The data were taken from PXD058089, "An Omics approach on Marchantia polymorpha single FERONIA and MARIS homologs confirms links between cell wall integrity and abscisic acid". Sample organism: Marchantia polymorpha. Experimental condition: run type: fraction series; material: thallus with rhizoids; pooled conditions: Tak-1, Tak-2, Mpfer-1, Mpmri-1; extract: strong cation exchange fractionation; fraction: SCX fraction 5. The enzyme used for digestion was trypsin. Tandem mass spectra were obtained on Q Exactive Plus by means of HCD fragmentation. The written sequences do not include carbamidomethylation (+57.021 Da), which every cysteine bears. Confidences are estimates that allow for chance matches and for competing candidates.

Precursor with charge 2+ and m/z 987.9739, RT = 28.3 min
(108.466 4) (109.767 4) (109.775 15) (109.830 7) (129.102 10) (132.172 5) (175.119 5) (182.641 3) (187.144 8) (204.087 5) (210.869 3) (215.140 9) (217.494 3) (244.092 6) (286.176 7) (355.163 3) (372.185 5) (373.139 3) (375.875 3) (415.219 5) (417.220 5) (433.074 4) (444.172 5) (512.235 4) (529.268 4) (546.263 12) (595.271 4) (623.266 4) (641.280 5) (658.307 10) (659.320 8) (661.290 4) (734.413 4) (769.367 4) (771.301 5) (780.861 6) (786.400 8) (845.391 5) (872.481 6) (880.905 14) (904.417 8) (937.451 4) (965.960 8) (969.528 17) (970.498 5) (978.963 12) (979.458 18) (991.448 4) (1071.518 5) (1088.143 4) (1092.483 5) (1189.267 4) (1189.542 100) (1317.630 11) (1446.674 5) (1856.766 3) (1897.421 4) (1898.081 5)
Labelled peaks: 175.12 = y1, 417.22 = y3, 546.26 = y4, 661.29 = y5, 904.42 = y8, 991.45 = y9, 1092.48 = y10, 1189.54 = y11, 595.27 = y11^2+, 1317.63 = y12, 659.32 = y12^2+, 1446.67 = y13, 780.86 = y14^2+, 845.39 = y15^2+, 880.91 = y16^2+, 937.45 = y17^2+, 215.14 = b2, 286.18 = b3, 415.22 = b4, 529.27 = b5, 658.31 = b6, 786.40 = b7, 1071.52 = b10, 512.24 = b5-NH3, 641.28 = b6-NH3, 769.37 = b7-NH3, 187.14 = a2, 978.96 = precursor-H2O^2+, 979.46 = precursor-NH3^2+, 244.09 = internal EN, 372.19 = internal NEK, 444.17 = internal AENE
ID: TLAENEKPTSGSVDENQR (firm)
Chemical formula: C79H131N25O34
Calculated mass: 1973.9290 Da
Error: +2.1 ppm
Share of listed intensity explained: 69%
Bond coverage: 14 of 17
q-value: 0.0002
Species: Marchantia polymorpha
Measured neutral mass: 1973.933 Da
Order not shown by the fragments: G11-V13, N16-Q17